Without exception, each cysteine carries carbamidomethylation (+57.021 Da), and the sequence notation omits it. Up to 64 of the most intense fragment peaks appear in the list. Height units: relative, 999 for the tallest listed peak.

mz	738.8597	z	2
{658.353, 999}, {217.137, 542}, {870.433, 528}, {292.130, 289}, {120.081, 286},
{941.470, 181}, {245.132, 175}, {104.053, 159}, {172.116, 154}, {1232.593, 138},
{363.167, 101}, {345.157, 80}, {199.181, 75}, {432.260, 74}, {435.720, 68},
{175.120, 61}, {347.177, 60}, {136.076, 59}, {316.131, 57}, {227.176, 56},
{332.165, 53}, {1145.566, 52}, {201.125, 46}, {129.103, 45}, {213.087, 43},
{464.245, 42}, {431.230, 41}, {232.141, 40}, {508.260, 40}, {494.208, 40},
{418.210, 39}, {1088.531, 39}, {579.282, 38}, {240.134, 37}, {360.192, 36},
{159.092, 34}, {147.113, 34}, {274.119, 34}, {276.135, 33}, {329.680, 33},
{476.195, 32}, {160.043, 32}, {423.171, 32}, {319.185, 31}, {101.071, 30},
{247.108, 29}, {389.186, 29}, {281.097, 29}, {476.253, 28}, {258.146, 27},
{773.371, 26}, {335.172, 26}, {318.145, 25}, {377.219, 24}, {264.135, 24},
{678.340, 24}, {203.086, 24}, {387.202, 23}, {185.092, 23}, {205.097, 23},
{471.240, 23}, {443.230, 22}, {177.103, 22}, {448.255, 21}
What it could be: {"MLSGFAPDPESLGR": "secure, 99%"}
Modified residues: none; Molecular formula: C64H101N17O21S; Monoisotopic mass: 1475.7079 Da; Precursor error: -2.0 ppm; Cleavages seen: 9 of 13; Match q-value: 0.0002; Source protein: Alpha-2-macroglobulin (LOC106612537, A0ABM3FAY5); Position in protein: 1387-1400; Precursor neutral mass: 1475.705 Da; Order not fixed by the main ion series: M1-L2, P7-D8, P9-E10, S11-L12
Labelled peaks: 104.053 (imm(M)); 120.081 (imm(F)); 175.120 (y1); 177.103 (int. GF-CO); 185.092 (int. PD-CO); 201.125 (int. LS); 205.097 (int. GF); 213.087 (int. PD); 217.137 (a2); 232.141 (y2); 240.134 (int. LSG-H2O); 245.132 (b2); 258.146 (int. LSG); 274.119 (int. SGF-H2O); 276.135 (int. GFA); 292.130 (int. SGF); 332.165 (b3); 363.167 (int. SGFA); 389.186 (b4); 432.260 (y4); 435.720 (y8(2+)); 471.240 (y9(2+)); 658.353 (y6); 870.433 (y8); 941.470 (y9); 1088.531 (y10); 1145.566 (y11); 1232.593 (y12)

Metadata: The sample under study is from Salmo salar. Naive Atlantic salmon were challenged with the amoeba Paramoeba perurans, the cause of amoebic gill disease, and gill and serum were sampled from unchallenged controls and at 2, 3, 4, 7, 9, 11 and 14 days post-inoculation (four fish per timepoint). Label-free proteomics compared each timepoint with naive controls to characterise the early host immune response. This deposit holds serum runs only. Protein cleavage by trypsin. MS/MS on Q Exactive, fragmentation by HCD.